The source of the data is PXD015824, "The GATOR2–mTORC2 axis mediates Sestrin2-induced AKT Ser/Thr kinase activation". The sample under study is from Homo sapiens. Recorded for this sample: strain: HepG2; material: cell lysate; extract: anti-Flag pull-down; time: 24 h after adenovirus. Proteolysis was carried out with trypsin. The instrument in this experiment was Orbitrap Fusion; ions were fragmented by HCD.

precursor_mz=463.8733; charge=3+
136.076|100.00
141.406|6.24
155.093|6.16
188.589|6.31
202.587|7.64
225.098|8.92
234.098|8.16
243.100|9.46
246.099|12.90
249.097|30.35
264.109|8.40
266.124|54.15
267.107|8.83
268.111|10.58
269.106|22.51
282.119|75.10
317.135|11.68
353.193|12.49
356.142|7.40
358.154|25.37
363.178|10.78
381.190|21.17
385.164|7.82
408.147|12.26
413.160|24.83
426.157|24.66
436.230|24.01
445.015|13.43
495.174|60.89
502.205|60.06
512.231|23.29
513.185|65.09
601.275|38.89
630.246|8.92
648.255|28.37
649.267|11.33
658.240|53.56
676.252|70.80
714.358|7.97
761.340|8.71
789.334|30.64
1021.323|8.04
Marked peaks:
358.154	y(3) +HMA
502.205	y(5) +GS
601.275	y(6) +V
714.358	y(7) +L
266.124	b(2) +HQ
426.157	b(3) +C[Carbamidomethyl]
513.185	b(4) +S
676.252	b(5) +Y
789.334	b(6) +L
249.097	b(2)-NH3
408.147	b(3)-H2O
495.174	b(4)-H2O
658.240	b(5)-H2O
648.255	a(5)
761.340	a(6)
225.098	int SH
264.109	int GSH-H2O
269.106	int HM
282.119	int GSH
381.190	int VGSH
413.160	int GSHM
136.076	immonium Y
First choice: HQC[Carbamidomethyl]SYLVGSHMA
How sure: very high
PTMs: carbamidomethylation on C3
Error: +1.1 ppm
Intensity explained: 79%
Bonds covered: 7 of 11
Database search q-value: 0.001
Protein: Sestrin-2 (SESN2, P58004)
Residues: 123-134
Termini: one end was not made by the enzyme
Order taken from the database: H1-Q2, G8-S9, H10-A12